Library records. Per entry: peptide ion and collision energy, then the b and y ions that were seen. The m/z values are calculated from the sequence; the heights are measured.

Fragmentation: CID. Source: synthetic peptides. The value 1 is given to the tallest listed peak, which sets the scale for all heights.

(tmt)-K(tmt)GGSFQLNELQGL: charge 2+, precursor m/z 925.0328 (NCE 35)
532.319 : 0.21 [b6^2]
559.309 : 0.02 [y5]
587.428 : 0.08 [b1]
588.861 : 0.15 [b7^2]
644.450 : 0.02 [b2]
645.882 : 0.32 [b8^2]
673.352 : 0.02 [y6]
701.471 : 0.11 [b3]
710.403 : 1.00 [b9^2]
766.945 : 0.67 [b10^2]
786.436 : 0.02 [y7]
788.503 : 0.04 [b4]
830.975 : 0.88 [b11^2]
859.486 : 0.46 [b12^2]
935.571 : 0.06 [b5]
1063.630 : 0.18 [b6]
1148.595 : 0.03 [y10]
1176.714 : 0.18 [b7]
1262.638 : 0.02 [y12]
1290.757 : 0.09 [b8]
1419.800 : 0.10 [b9]
1532.884 : 0.11 [b10]

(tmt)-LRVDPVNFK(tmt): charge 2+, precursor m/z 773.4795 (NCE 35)
376.276 : 0.06 [y1]
499.355 : 0.03 [b2]
523.344 : 0.05 [y2]
524.305 : 0.01 [y7^2]
585.845 : 0.02 [b8^2]
598.424 : 0.02 [b3]
637.387 : 0.05 [y3]
713.451 : 1.00 [b4]
833.508 : 0.95 [y5]
909.572 : 0.02 [b6]
948.535 : 0.02 [y6]
1023.615 : 0.03 [b7]
1047.604 : 0.02 [y7]
1170.683 : 0.02 [b8]

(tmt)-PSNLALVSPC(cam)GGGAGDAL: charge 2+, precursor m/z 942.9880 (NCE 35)
641.382 : 0.02 [b4]
712.419 : 0.08 [b5]
777.320 : 0.02 [y9]
825.503 : 0.10 [b6]
874.372 : 0.19 [y10]
924.572 : 1.00 [b7]
961.404 : 0.95 [y11]
1011.604 : 0.22 [b8]
1060.473 : 0.06 [y12]
1173.557 : 0.06 [y13]
1244.594 : 0.02 [y14]

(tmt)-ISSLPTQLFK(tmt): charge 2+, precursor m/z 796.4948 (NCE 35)
343.254 : 0.11 [b1]
376.276 : 0.19 [y1]
430.286 : 0.08 [b2]
517.318 : 0.27 [b3]
523.344 : 0.19 [y2]
538.339 : 0.01 [y7^2]
630.402 : 0.50 [b4]
636.428 : 0.10 [y3]
727.455 : 0.03 [b5]
764.487 : 0.09 [y4]
828.503 : 0.03 [b6]
865.534 : 0.05 [y5]
956.561 : 0.09 [b7]
962.587 : 1.00 [y6]
1069.646 : 0.13 [b8]
1075.671 : 0.11 [y7]
1162.703 : 0.09 [y8]
1216.714 : 0.11 [b9]
1249.735 : 0.30 [y9]

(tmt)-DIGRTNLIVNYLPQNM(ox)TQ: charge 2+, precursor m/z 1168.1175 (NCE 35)
345.197 : 0.04 [b1]
509.202 : 0.02 [y4]
663.391 : 0.04 [b10^2]
671.404 : 0.08 [b4]
734.314 : 0.47 [y6]
744.922 : 0.04 [b11^2]
801.464 : 0.08 [b12^2]
847.398 : 0.09 [y7]
886.494 : 0.04 [b6]
914.020 : 0.06 [b14^2]
971.041 : 0.17 [b15^2]
999.578 : 0.08 [b7]
1044.559 : 0.08 [b16^2]
1095.083 : 0.06 [b17^2]
1112.662 : 0.21 [b8]
1124.504 : 0.04 [y9]
1211.731 : 0.25 [b9]
1325.774 : 0.09 [b10]
1488.837 : 0.19 [b11]
1601.921 : 1.00 [b12]
1827.033 : 0.04 [b14]
1991.038 : 0.04 [y17]

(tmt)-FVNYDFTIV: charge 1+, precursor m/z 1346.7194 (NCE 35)
377.239 : 0.01 [b1]
476.307 : 0.08 [b2]
590.350 : 0.12 [b3]
753.413 : 0.15 [b4]
868.440 : 1.00 [b5]
1015.509 : 0.47 [b6]
1116.556 : 0.84 [b7]
1229.640 : 0.83 [b8]

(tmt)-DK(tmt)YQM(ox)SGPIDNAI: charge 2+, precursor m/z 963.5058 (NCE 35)
345.197 : 0.10 [b1]
614.326 : 0.03 [b6^2]
642.346 : 0.13 [y6]
691.363 : 0.03 [b8^2]
699.367 : 0.03 [y7]
702.455 : 0.10 [b2]
747.905 : 0.26 [b9^2]
805.418 : 1.00 [b10^2]
862.440 : 0.61 [b11^2]
865.518 : 0.45 [b3]
897.958 : 0.90 [b12^2]
933.435 : 0.10 [y9]
993.577 : 0.16 [b4]
1140.612 : 0.10 [b5]
1227.644 : 0.06 [b6]
1284.666 : 0.10 [b7]
1581.814 : 0.06 [y12]

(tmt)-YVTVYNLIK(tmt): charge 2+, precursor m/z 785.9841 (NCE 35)
376.276 : 0.84 [y1]
393.234 : 0.64 [b1]
489.360 : 0.43 [y2]
492.302 : 0.52 [b2]
589.871 : 0.03 [y8^2]
593.350 : 0.51 [b3]
602.444 : 0.22 [y3]
692.418 : 0.68 [b4]
716.487 : 0.56 [y4]
855.481 : 0.40 [b5]
879.550 : 1.00 [y5]
969.524 : 0.29 [b6]
978.619 : 0.31 [y6]
1079.666 : 0.84 [y7]
1082.608 : 0.57 [b7]
1178.735 : 0.66 [y8]
1195.692 : 0.56 [b8]

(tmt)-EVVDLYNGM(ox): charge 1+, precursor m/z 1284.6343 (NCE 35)
359.213 : 0.02 [b1]
458.281 : 0.12 [b2]
557.350 : 0.19 [b3]
672.377 : 1.00 [b4]
785.461 : 0.60 [b5]
926.429 : 0.01 [y8]
948.524 : 0.69 [b6]
1062.567 : 0.52 [b7]
1119.588 : 0.35 [b8]

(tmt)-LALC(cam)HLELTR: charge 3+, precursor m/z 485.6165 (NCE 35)
175.119 : 0.05 [y1]
259.650 : 0.01 [y4^2]
276.167 : 0.05 [y2]
316.192 : 0.01 [y5^2]
343.254 : 0.03 [b1]
384.722 : 0.39 [y6^2]
389.251 : 0.29 [y3]
412.736 : 0.80 [b5^2]
414.291 : 0.20 [b2]
464.737 : 0.09 [y7^2]
469.278 : 0.37 [b6^2]
518.293 : 1.00 [y4]
521.279 : 0.01 [y8^2]
527.375 : 0.34 [b3]
533.799 : 0.41 [b7^2]
556.798 : 0.02 [y9^2]
590.341 : 0.10 [b8^2]
631.377 : 1.00 [y5]
640.865 : 0.04 [b9^2]
687.406 : 0.83 [b4]
768.436 : 0.23 [y6]
824.465 : 0.09 [b5]
928.467 : 0.02 [y7]

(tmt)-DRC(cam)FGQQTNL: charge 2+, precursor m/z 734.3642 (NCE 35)
345.197 : 0.09 [b1]
497.242 : 0.05 [b6^2]
501.298 : 0.02 [b2]
561.272 : 0.16 [b7^2]
603.310 : 0.04 [y5]
611.795 : 0.08 [b8^2]
660.331 : 0.10 [y6]
661.329 : 0.08 [b3]
668.817 : 1.00 [b9^2]
808.397 : 0.03 [b4]
865.419 : 0.03 [b5]
993.477 : 0.07 [b6]
1121.536 : 0.05 [b7]
1123.531 : 0.09 [y9]
1222.584 : 0.02 [b8]

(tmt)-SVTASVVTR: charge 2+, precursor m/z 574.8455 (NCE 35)
175.119 : 0.19 [y1]
276.167 : 0.06 [y2]
317.202 : 0.42 [b1]
375.235 : 0.06 [y3]
416.271 : 0.27 [b2]
474.303 : 0.07 [y4]
517.318 : 0.26 [b3]
561.336 : 0.17 [y5]
588.355 : 0.21 [b4]
632.373 : 0.26 [y6]
675.387 : 0.59 [b5]
733.420 : 0.75 [y7]
774.456 : 1.00 [b6]
832.489 : 0.58 [y8]
873.524 : 0.97 [b7]
974.572 : 0.46 [b8]

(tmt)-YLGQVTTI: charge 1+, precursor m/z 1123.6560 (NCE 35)
393.234 : 0.14 [b1]
506.318 : 0.22 [b2]
563.339 : 0.18 [b3]
618.346 : 0.10 [y6]
691.398 : 1.00 [b4]
731.430 : 0.05 [y7]
790.466 : 0.97 [b5]
891.514 : 0.66 [b6]
992.561 : 1.00 [b7]

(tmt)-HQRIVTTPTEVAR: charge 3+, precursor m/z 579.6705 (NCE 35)
175.119 : 0.12 [y1]
246.156 : 0.02 [y2]
248.147 : 0.06 [b2^2]
326.198 : 0.45 [b3^2]
336.687 : 0.13 [y6^2]
345.224 : 0.40 [y3]
367.229 : 0.16 [b1]
382.740 : 0.13 [b4^2]
387.211 : 0.04 [y7^2]
432.274 : 0.18 [b5^2]
474.267 : 0.22 [y4]
482.798 : 0.12 [b6^2]
495.288 : 0.11 [b2]
533.322 : 0.24 [b7^2]
575.315 : 0.04 [y5]
621.862 : 0.04 [y11^2]
632.372 : 0.10 [b9^2]
651.389 : 0.02 [b3]
672.367 : 0.63 [y6]
685.891 : 0.12 [y12^2]
696.893 : 1.00 [b10^2]
746.428 : 0.78 [b11^2]
764.473 : 0.03 [b4]
773.415 : 0.23 [y7]
781.946 : 0.82 [b12^2]
863.541 : 0.03 [b5]
874.463 : 0.29 [y8]
973.531 : 0.11 [y9]
1065.637 : 0.04 [b7]
1086.615 : 0.14 [y10]